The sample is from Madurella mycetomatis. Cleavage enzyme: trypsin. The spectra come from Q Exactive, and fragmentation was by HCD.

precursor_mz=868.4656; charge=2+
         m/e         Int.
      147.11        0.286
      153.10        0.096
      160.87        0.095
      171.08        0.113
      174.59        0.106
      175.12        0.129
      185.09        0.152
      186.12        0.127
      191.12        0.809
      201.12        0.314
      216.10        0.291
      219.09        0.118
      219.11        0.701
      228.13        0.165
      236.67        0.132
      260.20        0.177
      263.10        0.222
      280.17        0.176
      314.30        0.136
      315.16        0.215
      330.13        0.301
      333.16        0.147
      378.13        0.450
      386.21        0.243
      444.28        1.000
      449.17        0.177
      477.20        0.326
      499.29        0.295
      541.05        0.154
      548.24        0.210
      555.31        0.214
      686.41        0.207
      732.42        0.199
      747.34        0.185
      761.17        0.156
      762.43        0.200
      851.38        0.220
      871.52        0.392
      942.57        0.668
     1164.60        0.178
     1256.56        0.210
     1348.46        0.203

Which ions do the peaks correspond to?
147.11: y1 | 185.09: int. PS | 186.12: int. GK | 191.12: a2 | 201.12: int. SI | 219.11: b2 | 228.13: int. VAG | 260.20: y2 | 263.10: int. DF | 330.13: int. VDD | 378.13: int. DDF | 444.28: y4 | 477.20: int. FVDD | 548.24: b5 | 555.31: y5-H2O | 686.41: y6 | 871.52: y8 | 942.57: y9

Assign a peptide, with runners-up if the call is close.
AFVDDFVAGKIEPSIK, 0.99

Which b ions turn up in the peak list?
b2 and b5.

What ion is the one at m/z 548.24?
m/z 548.24 is due to b5, that is, the first 5 residues (AFVDD), charge 1+.

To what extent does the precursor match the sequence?
Calculated m/z: 868.4669; error: -1.5 ppm.